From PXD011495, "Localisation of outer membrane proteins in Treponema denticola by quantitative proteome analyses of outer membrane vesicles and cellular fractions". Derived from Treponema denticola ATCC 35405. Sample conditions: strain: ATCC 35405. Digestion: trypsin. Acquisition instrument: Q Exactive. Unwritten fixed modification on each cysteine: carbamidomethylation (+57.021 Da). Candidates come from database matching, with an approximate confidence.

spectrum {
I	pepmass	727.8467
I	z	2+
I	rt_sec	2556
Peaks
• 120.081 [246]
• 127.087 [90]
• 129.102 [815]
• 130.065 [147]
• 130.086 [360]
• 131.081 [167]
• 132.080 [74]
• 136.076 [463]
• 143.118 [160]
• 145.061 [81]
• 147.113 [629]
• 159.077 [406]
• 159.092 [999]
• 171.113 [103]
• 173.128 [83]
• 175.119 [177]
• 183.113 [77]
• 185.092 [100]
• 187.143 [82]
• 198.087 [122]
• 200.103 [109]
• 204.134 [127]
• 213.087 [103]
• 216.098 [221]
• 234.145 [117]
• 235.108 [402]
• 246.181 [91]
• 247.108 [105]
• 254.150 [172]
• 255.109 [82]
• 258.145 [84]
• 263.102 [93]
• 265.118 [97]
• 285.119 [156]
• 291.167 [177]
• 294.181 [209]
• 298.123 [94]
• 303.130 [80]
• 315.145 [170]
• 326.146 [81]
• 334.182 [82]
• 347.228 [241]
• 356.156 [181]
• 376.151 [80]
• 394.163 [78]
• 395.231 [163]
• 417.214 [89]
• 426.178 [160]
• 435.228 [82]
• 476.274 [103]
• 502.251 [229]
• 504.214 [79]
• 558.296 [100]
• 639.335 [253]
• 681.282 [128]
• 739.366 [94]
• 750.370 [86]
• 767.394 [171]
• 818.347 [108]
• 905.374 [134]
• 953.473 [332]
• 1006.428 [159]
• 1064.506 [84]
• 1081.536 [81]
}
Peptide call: TGGSAQWQYETVK, 0.99
Modifications: none
Elemental formula: C64H95N17O22
Calculated monoisotopic mass: 1453.6838 Da
Explained intensity: 57%
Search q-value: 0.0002
From protein: Antigen, putative (TDE_2068, Q73KZ9)
Organism: Treponema denticola
Observed mass: 1453.679 Da
Interpreted peaks: 129.102 (y1-H2O), 130.086 (y1-NH3), 131.081 (a2), 136.076 (imm Y), 145.061 (internal GS), 147.113 (y1), 159.077 (b2), 159.092 (imm W), 198.087 (b3-H2O), 200.103 (internal AQ), 216.098 (b3), 246.181 (y2), 285.119 (b4-H2O), 303.130 (b4), 315.145 (internal QW), 347.228 (y3), 356.156 (b5-H2O), 376.151 (internal YET-H2O), 394.163 (internal YET), 476.274 (y4), 639.335 (y5), 750.370 (y6-NH3), 767.394 (y6), 953.473 (y7), 1064.506 (y8-NH3), 1081.536 (y8)